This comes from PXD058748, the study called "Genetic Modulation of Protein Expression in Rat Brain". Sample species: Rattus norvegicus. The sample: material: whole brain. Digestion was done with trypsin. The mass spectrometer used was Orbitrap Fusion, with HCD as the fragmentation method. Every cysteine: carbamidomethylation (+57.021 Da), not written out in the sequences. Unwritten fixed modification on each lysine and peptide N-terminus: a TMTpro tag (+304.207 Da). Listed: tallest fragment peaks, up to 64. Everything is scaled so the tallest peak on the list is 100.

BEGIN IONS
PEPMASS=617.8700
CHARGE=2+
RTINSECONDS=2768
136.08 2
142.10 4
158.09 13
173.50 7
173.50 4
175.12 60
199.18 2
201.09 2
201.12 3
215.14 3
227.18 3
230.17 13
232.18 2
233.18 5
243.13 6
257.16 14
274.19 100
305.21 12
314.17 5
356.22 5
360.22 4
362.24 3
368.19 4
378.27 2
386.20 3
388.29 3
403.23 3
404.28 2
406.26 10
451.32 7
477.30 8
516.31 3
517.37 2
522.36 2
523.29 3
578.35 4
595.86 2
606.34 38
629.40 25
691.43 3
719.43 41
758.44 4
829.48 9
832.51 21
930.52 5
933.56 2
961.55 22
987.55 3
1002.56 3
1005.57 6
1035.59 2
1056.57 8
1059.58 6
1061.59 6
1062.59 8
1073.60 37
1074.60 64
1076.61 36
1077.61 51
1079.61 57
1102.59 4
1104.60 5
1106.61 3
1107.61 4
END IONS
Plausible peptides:
1. TAELLEVR | 99%
Modified residues: only the fixed ones; Calculated mass: 1233.7253 Da; Bond coverage: 7 of 7; Order not fixed by the main ion series: none
Labelled peaks: 175.12 = y1, 274.19 = y2, 403.23 = y3, 516.31 = y4, 629.40 = y5, 758.44 = y6, 829.48 = y7, 406.26 = b1, 477.30 = b2, 606.34 = b3, 719.43 = b4, 832.51 = b5, 961.55 = b6, 158.09 = y1-NH3, 257.16 = y2-NH3, 386.20 = y3-NH3, 378.27 = a1, 578.35 = a3, 691.43 = a4, 933.56 = a6, 199.18 = internal-LL-CO, 201.09 = internal-AE, 215.14 = internal-EL-CO, 227.18 = internal-LL, 243.13 = internal-EL, 314.17 = internal-AEL, 356.22 = internal-ELL, 305.21 = intact tag